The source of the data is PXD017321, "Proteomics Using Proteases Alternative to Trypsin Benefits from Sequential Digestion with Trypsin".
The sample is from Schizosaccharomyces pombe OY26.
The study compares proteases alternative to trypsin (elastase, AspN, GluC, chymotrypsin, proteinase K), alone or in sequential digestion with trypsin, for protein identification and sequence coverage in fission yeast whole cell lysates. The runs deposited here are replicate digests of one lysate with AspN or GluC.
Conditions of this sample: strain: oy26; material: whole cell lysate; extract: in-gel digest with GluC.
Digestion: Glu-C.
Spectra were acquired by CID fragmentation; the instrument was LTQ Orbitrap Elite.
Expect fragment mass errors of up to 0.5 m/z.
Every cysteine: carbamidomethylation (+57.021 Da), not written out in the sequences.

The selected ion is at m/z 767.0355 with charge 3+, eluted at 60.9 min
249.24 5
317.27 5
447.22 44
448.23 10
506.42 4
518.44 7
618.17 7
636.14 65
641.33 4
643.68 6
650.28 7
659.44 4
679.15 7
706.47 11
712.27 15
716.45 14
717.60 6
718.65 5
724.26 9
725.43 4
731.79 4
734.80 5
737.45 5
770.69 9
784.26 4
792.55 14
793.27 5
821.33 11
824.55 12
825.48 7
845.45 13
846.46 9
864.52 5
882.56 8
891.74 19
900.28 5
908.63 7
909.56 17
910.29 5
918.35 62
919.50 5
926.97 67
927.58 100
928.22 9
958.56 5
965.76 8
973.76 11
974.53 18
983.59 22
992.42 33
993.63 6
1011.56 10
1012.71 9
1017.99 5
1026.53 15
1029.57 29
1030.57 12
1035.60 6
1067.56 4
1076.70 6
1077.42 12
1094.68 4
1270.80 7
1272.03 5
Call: GTASPASSTPTAPAEKEPTAPTTE
ID confidence: 99%
Precursor mass error: -0.7 ppm
Explained intensity: 51%
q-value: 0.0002
Organism: Schizosaccharomyces pombe
Precursor neutral mass: 2298.085 Da
Stretches of unproven order: G1-A3, P5-S7, P10-T11, P13-K16, P18-T19, P21-T22
Labelled peaks:
249.24 5 y2
317.27 5 b4
447.22 44 y4
448.23 10 y4 13C
506.42 4 b12-H2O++
518.44 7 y5
618.17 7 ?
636.14 65 y12++
641.33 4 b8-H2O
643.68 6 ?
650.28 7 ?
659.44 4 b8
679.15 7 ?
706.47 11 ?
712.27 15 ?
716.45 14 y7
717.60 6 y7 13C
718.65 5 ?
724.26 9 ?
725.43 4 ?
731.79 4 ?
734.80 5 ?
737.45 5 ?
770.69 9 y15++
784.26 4 ?
792.55 14 b17++
793.27 5 ?
821.33 11 y16++
824.55 12 ?
825.48 7 ?
845.45 13 y8
846.46 9 y8 13C
864.52 5 y17++
882.56 8 b19-H2O++
891.74 19 b19++
900.28 5 ?
908.63 7 ?
909.56 17 ?
910.29 5 ?
918.35 62 ?
919.50 5 ?
926.97 67 b20++
927.58 100 ?
928.22 9 ?
958.56 5 b11
965.76 8 ?
973.76 11 ?
974.53 18 ?
983.59 22 ?
992.42 33 y20++
993.63 6 ?
1011.56 10 b12-H2O
1012.71 9 b12-H2O 13C
1017.99 5 ?
1026.53 15 ?
1029.57 29 b12
1030.57 12 b12 13C
1035.60 6 y21++
1067.56 4 b23-H2O++
1076.70 6 b23++
1077.42 12 ?
1094.68 4 ?
1270.80 7 y12
1272.03 5 ?